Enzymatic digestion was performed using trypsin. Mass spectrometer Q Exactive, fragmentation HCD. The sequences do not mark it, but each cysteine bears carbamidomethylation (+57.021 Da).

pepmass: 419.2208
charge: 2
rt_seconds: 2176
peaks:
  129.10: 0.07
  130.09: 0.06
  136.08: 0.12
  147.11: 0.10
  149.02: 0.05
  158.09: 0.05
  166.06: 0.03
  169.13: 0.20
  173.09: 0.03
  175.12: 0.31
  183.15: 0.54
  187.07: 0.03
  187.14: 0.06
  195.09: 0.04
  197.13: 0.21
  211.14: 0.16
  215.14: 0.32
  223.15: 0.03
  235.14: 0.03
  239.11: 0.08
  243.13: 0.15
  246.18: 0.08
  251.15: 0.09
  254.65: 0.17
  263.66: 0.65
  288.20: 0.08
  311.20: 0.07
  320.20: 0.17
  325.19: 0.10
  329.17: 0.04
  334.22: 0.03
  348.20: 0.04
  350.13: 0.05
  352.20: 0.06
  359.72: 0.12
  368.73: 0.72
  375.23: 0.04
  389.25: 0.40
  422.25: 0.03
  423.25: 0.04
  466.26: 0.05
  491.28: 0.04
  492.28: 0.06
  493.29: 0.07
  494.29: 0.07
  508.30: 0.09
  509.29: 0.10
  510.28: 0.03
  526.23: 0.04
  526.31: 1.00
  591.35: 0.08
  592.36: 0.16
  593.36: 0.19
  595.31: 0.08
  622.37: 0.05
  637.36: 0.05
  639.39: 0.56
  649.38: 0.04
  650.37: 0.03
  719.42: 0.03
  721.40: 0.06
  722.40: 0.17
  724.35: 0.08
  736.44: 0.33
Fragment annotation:
- y1 +K, 147.11
- y2 +V, 246.18
- y4 +GY, 466.26
- y5 +E, 595.31
- y6 +E, 724.35
- b2 +LE, 243.13
- y1-H2O, 129.10
- y1-NH3, 130.09
- a2, 215.14
- Y immonium, 136.08
Proposed sequence: LEEGYVK - strong, 90%
Modifications: none
Molecular formula: C38H60N8O13
Error: -1.1 ppm
Observed mass: 836.427 Da
Order not shown by the fragments: G4-Y5
Probably co-isolated: VPLHTLR (2+), giving y1 175.12, b2 197.13, y2 288.20, y3 389.25, y4 526.31, y5 639.39, y6 736.44